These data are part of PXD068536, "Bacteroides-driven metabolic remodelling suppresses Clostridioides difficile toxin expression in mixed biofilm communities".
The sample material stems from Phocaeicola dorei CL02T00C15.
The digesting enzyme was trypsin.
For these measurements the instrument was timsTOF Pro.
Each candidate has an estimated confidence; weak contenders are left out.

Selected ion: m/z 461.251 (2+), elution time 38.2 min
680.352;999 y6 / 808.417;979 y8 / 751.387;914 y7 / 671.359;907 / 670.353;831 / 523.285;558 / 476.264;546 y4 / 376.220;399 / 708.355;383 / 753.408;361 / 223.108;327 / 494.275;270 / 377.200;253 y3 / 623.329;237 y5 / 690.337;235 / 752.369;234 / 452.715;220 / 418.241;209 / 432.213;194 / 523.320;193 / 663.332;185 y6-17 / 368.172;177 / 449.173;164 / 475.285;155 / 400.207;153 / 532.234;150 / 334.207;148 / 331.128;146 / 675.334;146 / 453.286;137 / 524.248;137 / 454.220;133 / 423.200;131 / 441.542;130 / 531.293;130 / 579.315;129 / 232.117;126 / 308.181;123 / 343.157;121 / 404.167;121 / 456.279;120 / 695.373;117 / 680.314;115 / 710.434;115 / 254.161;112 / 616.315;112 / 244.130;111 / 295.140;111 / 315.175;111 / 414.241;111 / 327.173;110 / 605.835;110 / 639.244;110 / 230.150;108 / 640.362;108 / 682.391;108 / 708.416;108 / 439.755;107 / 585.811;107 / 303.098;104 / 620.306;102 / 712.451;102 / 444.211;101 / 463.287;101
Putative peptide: LGAGFVMAR
Probability: 99%
PTMs: none
Molecular formula: C41H68N12O10S
Intensity explained: 28%
Bonds covered: 6 of 8
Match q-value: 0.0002
From protein: Adenine phosphoribosyltransferase (apt, A0A5C6LHI2)
Species: Phocaeicola dorei
Neutral mass: 920.487 Da